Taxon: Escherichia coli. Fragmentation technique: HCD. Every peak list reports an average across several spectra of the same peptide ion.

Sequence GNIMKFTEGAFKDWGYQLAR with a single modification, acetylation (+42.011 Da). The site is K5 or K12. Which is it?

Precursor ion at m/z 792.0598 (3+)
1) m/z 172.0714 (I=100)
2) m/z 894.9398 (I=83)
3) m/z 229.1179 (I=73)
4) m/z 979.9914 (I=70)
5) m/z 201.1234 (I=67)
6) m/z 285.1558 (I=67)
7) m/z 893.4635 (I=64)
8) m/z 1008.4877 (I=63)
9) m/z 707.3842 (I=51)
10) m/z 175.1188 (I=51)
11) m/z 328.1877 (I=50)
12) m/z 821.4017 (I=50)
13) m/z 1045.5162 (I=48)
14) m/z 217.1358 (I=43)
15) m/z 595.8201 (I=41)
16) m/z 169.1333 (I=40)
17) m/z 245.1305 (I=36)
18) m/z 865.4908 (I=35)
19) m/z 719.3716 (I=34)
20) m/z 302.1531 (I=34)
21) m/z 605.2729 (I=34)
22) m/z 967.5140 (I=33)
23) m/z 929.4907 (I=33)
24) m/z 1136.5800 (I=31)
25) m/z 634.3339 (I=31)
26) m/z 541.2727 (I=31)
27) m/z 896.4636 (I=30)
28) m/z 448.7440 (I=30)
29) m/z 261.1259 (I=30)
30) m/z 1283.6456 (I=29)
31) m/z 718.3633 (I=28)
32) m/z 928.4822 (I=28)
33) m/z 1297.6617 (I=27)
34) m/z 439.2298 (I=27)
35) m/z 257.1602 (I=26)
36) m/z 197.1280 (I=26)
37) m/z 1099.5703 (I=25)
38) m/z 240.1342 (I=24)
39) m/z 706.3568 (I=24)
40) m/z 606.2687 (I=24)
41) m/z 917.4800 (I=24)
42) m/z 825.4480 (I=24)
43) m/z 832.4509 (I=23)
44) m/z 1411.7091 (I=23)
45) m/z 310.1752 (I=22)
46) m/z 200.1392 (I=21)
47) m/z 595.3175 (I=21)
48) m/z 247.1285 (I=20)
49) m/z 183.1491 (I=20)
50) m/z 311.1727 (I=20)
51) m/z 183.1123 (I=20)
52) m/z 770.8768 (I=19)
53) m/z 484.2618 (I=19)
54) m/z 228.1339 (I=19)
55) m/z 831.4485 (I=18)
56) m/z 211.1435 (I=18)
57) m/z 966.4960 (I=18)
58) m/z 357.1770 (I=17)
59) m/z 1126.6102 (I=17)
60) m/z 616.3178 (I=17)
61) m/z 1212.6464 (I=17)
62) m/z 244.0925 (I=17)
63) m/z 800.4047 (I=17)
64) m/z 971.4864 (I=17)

On the basis of y14++ at 821.4017, y15++ at 894.9398 and y9 at 1136.5800, the site that fits is K5, not K12. K5 bears the modification, and the peptide is GNIMK[Acetyl]FTEGAFKDWGYQLAR.

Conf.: secure
Annotation: b2 172.0714, y1 175.1188, a3 257.1602, b3 285.1558, y12++ 706.3568, y6 707.3842, y13++ 770.8768, y14++ 821.4017, y7 893.4635, y15++ 894.9398, y16-NH3++ 971.4864, y16++ 979.9914, y8 1008.4877, y17++ 1045.5162, y9 1136.5800, y10 1283.6456, y12 1411.7091